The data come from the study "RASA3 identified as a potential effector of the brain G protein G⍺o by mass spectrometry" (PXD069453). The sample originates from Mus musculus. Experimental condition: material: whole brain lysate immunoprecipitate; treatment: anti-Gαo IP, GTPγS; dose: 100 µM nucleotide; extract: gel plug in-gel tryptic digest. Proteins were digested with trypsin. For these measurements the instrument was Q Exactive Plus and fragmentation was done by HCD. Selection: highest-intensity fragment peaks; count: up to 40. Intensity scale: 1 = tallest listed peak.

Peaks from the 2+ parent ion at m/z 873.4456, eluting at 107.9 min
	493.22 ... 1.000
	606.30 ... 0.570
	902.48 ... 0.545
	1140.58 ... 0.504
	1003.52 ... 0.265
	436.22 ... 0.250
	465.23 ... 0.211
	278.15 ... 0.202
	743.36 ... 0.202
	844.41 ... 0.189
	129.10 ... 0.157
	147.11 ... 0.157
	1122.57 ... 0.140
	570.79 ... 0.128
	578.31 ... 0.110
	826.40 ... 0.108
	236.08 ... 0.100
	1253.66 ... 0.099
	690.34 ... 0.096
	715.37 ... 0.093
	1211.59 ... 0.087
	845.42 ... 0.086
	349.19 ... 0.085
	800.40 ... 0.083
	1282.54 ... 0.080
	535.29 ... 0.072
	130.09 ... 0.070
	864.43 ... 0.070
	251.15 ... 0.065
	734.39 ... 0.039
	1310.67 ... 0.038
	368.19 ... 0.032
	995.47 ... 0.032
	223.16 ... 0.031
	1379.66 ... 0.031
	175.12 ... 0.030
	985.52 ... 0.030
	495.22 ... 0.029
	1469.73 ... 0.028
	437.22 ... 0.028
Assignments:
- y1 +K, 147.11
- y2 +M, 278.15
- y3 +A, 349.19
- y4 +S, 436.22
- y5 +V, 535.29
- y8 +GAA, 734.39
- y10 +PA, 902.48
- y11 +T, 1003.52
- y13 +IH, 1253.66
- b4, 493.22
- b5 +I, 606.30
- b6 +H, 743.36
- b7 +T, 844.41
- b11(2+), 570.79
- b12 +A, 1211.59
- b13 +V, 1310.67
- b16(2+) +SAM, 800.40
- y1-H2O, 129.10
- y1-NH3, 130.09
- y11-H2O, 985.52
- b7-H2O, 826.40
- b14-H2O(2+), 690.34
- a4, 465.23
- a5, 578.31
- a6, 715.37
- precursor-H2O(2+), 864.43
- HI-CO internal, 223.16
- HI internal, 251.15
- PAGAA internal, 368.19
Candidates, best first:
1. C(pyrocam)IVHIHTPAGAAVSAMK - 70%
Precursor neutral mass: 1744.877 Da